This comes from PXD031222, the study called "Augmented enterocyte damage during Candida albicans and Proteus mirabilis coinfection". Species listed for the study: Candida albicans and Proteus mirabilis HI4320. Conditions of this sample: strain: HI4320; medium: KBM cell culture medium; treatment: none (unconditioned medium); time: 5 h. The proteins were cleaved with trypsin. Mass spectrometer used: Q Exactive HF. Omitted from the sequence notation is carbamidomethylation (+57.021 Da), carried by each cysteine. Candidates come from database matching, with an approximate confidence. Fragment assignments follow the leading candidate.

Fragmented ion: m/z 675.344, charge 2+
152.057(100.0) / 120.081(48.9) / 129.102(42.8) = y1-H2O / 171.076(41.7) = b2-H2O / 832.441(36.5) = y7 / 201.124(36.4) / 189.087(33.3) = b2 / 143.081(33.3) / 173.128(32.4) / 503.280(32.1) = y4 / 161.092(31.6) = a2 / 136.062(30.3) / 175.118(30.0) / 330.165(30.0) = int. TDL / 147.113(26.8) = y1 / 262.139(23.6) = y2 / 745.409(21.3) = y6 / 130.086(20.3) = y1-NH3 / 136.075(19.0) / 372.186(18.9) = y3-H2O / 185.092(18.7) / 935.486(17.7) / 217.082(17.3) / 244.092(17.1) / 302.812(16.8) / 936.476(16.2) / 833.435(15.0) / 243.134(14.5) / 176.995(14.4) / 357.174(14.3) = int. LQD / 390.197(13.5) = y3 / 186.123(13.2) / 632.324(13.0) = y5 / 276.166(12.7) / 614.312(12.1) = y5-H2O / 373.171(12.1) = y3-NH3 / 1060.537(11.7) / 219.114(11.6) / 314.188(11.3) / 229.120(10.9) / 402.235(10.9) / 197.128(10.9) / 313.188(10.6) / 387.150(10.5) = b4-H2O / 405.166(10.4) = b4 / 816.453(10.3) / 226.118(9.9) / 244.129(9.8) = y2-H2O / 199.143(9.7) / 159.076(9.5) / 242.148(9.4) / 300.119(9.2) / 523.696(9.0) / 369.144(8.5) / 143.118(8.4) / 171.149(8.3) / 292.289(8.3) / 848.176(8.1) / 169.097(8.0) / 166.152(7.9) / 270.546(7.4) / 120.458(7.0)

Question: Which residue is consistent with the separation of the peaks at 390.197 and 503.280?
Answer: The gap amounts to 113.083; the matching residue is leucine or isoleucine (L/I) at residue mass 113.084.

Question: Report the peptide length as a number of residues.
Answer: Number of residues: 12.

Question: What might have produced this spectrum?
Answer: STTDLSLELQDK
Estimated probability: 99%

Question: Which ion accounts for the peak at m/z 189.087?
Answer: That's b2 at m/z 189.087, in other words the first 2 residues (ST), charge 1+.

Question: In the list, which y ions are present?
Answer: y1, y2, y3, y4, y5, y6 and y7.